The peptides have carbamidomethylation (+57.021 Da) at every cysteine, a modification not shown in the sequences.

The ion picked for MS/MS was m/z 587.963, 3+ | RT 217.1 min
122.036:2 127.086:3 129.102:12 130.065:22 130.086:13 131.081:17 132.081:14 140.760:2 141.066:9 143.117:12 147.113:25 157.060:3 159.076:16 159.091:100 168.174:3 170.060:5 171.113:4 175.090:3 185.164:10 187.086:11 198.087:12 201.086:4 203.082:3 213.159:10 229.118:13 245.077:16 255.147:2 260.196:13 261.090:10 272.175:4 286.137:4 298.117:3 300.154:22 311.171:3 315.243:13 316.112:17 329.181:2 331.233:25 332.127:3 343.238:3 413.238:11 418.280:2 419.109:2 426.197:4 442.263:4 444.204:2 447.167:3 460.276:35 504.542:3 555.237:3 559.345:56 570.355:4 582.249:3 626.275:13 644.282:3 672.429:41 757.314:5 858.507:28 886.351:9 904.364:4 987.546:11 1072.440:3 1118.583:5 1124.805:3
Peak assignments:
y1-H2O 129.102
y1-NH3 130.086
a2 131.081
b2-H2O 141.066
internal GL-CO 143.117
y1 147.113
b2 159.076
imm W 159.091
internal GL 171.113
internal AM-CO 175.090
internal LV-CO 185.164
b3-H2O 198.087
internal EA 201.086
internal AM 203.082
internal LV 213.159
internal LD 229.118
internal DE 245.077
y2 260.196
internal ME 261.090
internal GLD 286.137
internal VEA 300.154
b4-H2O 311.171
internal DEA 316.112
b4 329.181
y3 331.233
internal EAM 332.127
internal LVEA 413.238
b5-H2O 426.197
y4-H2O 442.263
b5 444.204
internal MEW 447.167
y4 460.276
b6-H2O 555.237
y5 559.345
b7-H2O 626.275
b7 644.282
y6 672.429
b8-H2O 757.314
y7 858.507
b9-H2O 886.351
b9 904.364
y8 987.546
b10-H2O 1072.440
y9 1118.583
Proposed sequence: GTGLDEAMEWLVEALK - 99%
Mods: none; Chemical formula: C78H124N18O26S; Monoisotopic mass: 1760.8655 Da; Share of listed intensity explained: 85%; Bonds covered: 12 of 15; Protein match: ADP-ribosylation factor-like protein 1 (ARL1, A0A674GYY5); Taxon: Taeniopygia guttata; Measured neutral mass: 1760.867 Da; Order taken from the database: G1-T2, G3-L4, E6-A7

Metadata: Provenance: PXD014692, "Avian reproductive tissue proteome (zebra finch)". Sample source (organism): Taeniopygia guttata. The sample: run type: fraction series; extract: RIPA buffer protein extract, SDS-PAGE in-gel tryptic digest. Digestion protease: trypsin. Note that the data were acquired on Q Exactive with HCD fragmentation.